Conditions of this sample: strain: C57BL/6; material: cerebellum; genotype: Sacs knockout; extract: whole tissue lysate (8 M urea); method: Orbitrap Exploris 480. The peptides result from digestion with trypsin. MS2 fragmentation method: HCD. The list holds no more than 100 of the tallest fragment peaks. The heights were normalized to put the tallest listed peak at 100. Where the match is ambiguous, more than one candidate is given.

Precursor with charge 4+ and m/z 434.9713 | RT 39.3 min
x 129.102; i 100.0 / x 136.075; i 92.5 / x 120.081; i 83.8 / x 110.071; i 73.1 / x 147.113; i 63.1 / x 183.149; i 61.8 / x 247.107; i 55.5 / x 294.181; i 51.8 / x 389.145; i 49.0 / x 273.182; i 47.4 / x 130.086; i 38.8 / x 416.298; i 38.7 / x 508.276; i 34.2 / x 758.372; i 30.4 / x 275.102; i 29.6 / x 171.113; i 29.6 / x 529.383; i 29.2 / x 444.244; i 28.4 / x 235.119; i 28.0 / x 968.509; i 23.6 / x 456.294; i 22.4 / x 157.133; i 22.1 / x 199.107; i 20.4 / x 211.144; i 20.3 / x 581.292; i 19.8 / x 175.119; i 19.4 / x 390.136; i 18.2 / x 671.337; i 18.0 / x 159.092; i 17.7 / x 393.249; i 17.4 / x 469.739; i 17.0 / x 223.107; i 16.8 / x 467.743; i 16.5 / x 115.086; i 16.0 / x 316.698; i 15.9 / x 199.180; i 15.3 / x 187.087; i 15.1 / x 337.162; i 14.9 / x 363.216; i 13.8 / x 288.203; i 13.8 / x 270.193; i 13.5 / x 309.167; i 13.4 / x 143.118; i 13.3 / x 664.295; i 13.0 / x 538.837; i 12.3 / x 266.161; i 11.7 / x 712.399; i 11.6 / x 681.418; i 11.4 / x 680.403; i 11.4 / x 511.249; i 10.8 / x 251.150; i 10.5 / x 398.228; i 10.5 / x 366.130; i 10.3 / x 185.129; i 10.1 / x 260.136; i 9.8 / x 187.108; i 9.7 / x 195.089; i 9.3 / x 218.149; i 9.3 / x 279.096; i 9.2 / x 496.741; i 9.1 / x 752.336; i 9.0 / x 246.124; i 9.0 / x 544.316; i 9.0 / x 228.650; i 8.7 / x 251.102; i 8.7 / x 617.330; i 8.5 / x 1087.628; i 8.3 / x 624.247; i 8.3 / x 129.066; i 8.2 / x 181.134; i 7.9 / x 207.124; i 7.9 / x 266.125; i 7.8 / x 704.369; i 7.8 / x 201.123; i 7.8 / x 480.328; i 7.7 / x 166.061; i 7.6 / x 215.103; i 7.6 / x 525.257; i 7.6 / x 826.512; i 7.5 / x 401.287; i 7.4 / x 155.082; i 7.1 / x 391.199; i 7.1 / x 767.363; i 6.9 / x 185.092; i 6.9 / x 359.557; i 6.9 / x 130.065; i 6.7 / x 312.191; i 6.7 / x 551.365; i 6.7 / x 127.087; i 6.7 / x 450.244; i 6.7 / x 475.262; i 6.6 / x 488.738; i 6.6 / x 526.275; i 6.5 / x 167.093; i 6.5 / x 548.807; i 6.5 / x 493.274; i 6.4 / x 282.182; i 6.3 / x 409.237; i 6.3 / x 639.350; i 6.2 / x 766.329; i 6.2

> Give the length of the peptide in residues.
Peptide length = 14 residues.

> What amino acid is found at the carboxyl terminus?
The residue is lysine (K).

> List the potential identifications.
QYDPHKPISYDVFK
Reliability: secure, 99%

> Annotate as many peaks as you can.
110.071 = Imm-H, 120.081 = Imm-F, 129.102 = y1-18, 130.086 = y1-17, 136.075 = Imm-Y, 147.113 = y1, 275.102 = b2-17, 294.181 = y2, 363.216 = int(PHK), 366.130 = int(SYD), 389.145 = b3-18, 393.249 = y3, 444.244 = y11^3, 508.276 = y4, 525.257 = b9-17^2, 548.807 = y9^2, 617.330 = y10^2, 624.247 = b5-17, 664.295 = b11-17^2, 671.337 = y5, 752.336 = b6-17, 758.372 = y6, 968.509 = y8

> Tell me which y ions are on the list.
y1, y2, y3, y4, y5, y6, y8, y9, y10 and y11.

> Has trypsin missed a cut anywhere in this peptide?
The peptide contains none.

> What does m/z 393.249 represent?
m/z 393.249, ion y3, the last 3 residues (VFK), charge 1+.